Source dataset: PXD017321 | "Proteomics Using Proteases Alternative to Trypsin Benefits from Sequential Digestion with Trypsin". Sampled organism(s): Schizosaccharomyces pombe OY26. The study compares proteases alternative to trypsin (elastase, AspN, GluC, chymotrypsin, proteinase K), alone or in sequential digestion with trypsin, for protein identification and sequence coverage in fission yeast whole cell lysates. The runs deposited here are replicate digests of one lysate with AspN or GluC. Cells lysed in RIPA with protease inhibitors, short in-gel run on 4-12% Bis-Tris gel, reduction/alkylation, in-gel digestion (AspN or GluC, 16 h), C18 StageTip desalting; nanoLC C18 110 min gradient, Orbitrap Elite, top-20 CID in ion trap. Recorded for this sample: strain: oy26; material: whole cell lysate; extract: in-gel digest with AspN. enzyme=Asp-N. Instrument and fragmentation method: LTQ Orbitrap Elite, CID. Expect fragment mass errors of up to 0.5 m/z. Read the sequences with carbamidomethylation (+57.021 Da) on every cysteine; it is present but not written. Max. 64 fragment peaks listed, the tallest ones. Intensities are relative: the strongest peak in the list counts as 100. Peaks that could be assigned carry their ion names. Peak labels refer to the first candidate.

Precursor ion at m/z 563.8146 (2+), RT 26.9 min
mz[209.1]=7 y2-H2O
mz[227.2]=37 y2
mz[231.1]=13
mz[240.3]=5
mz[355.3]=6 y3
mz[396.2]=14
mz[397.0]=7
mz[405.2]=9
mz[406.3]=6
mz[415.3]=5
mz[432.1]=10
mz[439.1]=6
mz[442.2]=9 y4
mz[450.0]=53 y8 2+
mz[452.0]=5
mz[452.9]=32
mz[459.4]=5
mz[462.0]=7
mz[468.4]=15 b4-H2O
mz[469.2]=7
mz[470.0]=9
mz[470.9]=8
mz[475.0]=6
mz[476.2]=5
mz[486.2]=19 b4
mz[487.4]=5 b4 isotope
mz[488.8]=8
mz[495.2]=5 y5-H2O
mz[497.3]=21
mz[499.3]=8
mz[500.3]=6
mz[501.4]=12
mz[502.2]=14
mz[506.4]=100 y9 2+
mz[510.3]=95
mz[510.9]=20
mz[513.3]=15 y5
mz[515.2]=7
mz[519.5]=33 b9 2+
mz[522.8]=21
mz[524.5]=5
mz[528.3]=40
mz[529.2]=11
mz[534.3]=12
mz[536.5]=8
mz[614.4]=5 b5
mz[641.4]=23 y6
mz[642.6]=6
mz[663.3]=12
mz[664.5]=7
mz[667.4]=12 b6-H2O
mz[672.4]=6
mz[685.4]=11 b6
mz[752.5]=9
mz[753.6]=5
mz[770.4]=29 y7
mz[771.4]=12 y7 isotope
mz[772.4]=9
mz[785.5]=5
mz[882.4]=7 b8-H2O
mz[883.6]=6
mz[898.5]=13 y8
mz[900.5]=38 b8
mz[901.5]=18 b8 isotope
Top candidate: DLKEKASKHA - 99%
PTMs: none | Chemical formula: C48H83N15O16 | Calculated monoisotopic mass: 1125.6142 Da | Share of listed intensity explained: 48% | Bonds covered: 9 of 9 | Source protein: Putative glycine dehydrogenase (decarboxylating), mitochondrial (gcv2, Q09785) | Position in protein: 709-718 | Protein's organism: Schizosaccharomyces pombe | Precursor neutral mass: 1125.615 Da | Stretches of unproven order: none